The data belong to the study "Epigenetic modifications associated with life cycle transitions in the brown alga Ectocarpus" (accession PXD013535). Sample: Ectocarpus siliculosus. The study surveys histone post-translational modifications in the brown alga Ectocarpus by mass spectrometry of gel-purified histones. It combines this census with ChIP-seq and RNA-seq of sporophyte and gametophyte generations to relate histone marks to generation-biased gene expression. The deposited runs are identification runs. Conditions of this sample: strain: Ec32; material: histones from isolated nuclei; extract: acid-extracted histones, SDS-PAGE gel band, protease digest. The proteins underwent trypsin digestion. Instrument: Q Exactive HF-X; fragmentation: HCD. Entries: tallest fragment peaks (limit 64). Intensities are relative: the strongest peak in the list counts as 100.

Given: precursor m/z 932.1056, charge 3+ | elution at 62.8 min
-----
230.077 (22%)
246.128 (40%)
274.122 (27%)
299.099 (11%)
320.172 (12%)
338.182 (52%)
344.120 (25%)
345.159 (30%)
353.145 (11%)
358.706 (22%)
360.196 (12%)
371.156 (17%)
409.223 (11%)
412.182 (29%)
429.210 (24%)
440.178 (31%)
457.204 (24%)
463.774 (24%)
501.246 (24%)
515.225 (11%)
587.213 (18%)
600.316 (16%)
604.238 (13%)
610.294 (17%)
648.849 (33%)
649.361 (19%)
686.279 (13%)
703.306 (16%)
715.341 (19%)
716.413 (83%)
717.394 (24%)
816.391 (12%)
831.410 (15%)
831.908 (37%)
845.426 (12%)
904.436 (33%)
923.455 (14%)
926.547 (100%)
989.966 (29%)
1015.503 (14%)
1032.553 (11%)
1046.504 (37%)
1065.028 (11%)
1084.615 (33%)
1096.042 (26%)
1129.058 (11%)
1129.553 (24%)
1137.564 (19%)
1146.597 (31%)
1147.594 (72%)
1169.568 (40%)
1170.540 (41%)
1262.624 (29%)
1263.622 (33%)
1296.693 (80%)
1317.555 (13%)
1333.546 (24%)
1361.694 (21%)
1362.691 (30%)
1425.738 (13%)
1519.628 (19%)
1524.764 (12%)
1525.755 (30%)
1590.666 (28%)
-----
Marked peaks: 230.08 = b3 | 344.12 = b4 | 358.71 = y6^2+ | 360.20 = internal-IM(ox)V | 371.16 = internal-PDGT | 429.21 = a5 | 440.18 = b5-NH3 | 457.20 = b5 | 463.77 = y8^2+ | 587.21 = b6-NH3 | 600.32 = y11^2+ | 604.24 = b6 | 648.85 = y12^2+ | 686.28 = b7-NH3 | 703.31 = b7 | 716.41 = y6 | 816.39 = b8 | 845.43 = y15^2+ | 926.55 = y8 | 989.97 = y17^2+ | 1046.50 = y18^2+ | 1084.62 = y10 | 1096.04 = y19^2+ | 1137.56 = y20-CH4SO^2+ | 1169.57 = y20^2+ | 1296.69 = y12 | 1425.74 = y13
Candidate: GGDNIM(ox)VLC(pam)DTYEPDGTPLPTNTRK
Match confidence: moderate
Neutral mass: 2793.295 Da